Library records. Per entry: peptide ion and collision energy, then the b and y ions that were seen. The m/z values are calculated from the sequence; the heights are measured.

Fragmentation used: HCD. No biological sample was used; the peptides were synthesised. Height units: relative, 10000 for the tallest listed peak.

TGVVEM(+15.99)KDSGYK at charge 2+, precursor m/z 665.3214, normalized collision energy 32
147.113[2418] = y1
159.076[3010] = b2
258.145[10000] = b3
310.176[885] = y2
349.179[46] = y6²⁺
357.213[1345] = b4
367.198[762] = y3
422.697[591] = y7²⁺
454.230[5049] = y4
486.256[594] = b5
487.218[734] = y8²⁺
536.753[4548] = y9²⁺
569.257[1940] = y5
586.287[1797] = y10²⁺
614.798[1525] = y11²⁺
697.352[1936] = y6
761.386[135] = b7
844.387[2249] = y7
876.413[1048] = b8
963.445[121] = b9
973.430[4475] = y8
1020.467[385] = b10
1072.498[3433] = y9
1171.566[208] = y10
1183.530[254] = b11
1228.588[88] = y11

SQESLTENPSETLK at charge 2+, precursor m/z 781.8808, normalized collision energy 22
147.113[660] = y1
216.098[4536] = b2
260.197[424] = y2
345.140[3203] = b3
361.245[1036] = y3
432.173[1604] = b4
490.287[145] = y4
545.257[2125] = b5
577.319[151] = y5
646.304[1409] = b6
674.372[4680] = y6
738.365[350] = y13²⁺
775.347[1061] = b7
788.415[4529] = y7
889.390[1614] = b8
917.457[3472] = y8
1018.505[10000] = y9
1131.589[2412] = y10
1202.517[448] = b11
1218.621[3840] = y11
1303.565[254] = b12
1347.664[3059] = y12
1416.649[303] = b13

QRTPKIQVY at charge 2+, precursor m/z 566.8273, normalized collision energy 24
182.081[701] = y1
281.150[735] = y2
285.167[357] = b2
362.727[165] = b6²⁺
386.215[530] = b3
409.208[778] = y3
426.756[2186] = b7²⁺
476.290[10000] = b8²⁺
483.267[134] = b4
522.292[174] = y4
611.362[955] = b5
724.446[1775] = b6
747.440[184] = y6
848.488[221] = y7
852.505[823] = b7

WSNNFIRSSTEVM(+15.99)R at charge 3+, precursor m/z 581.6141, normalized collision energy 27
175.119[323] = y1
211.115[49] = y3²⁺
274.119[931] = b2
322.154[186] = y2
326.160[183] = y5²⁺
388.162[85] = b3
421.223[649] = y3
459.733[212] = b7²⁺
491.243[1925] = y8²⁺
502.204[86] = b4
546.765[60] = b9²⁺
547.785[2471] = y9²⁺
550.265[689] = y4
621.319[1774] = y10²⁺
649.273[92] = b5
651.313[892] = y5
661.810[75] = b11²⁺
678.340[2003] = y11²⁺
735.362[5938] = y12²⁺
762.357[277] = b6
778.878[10000] = y13²⁺
784.862[461] = b13²⁺
825.377[378] = y7

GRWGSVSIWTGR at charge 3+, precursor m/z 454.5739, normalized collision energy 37
175.119[2073] = y1
214.130[662] = b2
232.140[1259] = y2
260.137[452] = y4²⁺
272.635[65] = b5²⁺
333.188[4612] = y3
365.685[204] = b7²⁺
400.209[187] = b3
457.231[439] = b4
515.267[91] = b9²⁺
519.267[10000] = y4
544.263[2278] = b5
632.352[1635] = y5
643.331[1287] = b6
719.383[2013] = y6
730.363[2812] = b7
843.447[477] = b8

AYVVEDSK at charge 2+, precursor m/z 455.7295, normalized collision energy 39
147.113[2371] = y1
234.145[10000] = y2
235.108[4976] = b2
334.176[381] = b3
349.172[4404] = y3
478.214[3674] = y4
577.283[4807] = y5
676.351[2927] = y6
839.415[75] = y7